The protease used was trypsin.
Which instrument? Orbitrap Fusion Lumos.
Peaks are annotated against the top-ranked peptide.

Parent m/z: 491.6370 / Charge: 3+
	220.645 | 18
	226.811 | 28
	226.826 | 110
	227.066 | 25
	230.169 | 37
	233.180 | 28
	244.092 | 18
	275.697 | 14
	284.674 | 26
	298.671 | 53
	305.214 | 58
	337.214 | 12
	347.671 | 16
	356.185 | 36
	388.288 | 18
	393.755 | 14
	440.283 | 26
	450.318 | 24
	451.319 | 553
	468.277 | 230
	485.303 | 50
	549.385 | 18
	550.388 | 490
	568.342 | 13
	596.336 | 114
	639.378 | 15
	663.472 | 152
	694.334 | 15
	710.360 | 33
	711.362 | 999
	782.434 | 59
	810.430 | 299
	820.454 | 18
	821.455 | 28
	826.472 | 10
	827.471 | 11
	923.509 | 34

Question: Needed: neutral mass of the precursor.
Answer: Result 1471.889 Da; calc: (m/z − 1.00728) × 3.

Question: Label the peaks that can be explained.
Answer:
m/z 244.092: int QD
m/z 275.697: y2^2+
m/z 305.214: tag ion
m/z 440.283: a1
m/z 451.319: y1
m/z 468.277: b1
m/z 550.388: y2
m/z 568.342: a2
m/z 596.336: b2
m/z 663.472: y3
m/z 694.334: b3-17
m/z 711.362: b3
m/z 782.434: a4
m/z 810.430: b4
m/z 923.509: b5

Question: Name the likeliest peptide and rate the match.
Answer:
  [TMTpro]-YQDVIVK[TMTpro], 0.99

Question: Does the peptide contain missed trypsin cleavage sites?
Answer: Zero.

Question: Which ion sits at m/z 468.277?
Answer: The peak at m/z 468.277 belongs to b1, i.e. the first residue (Y), charge 1+.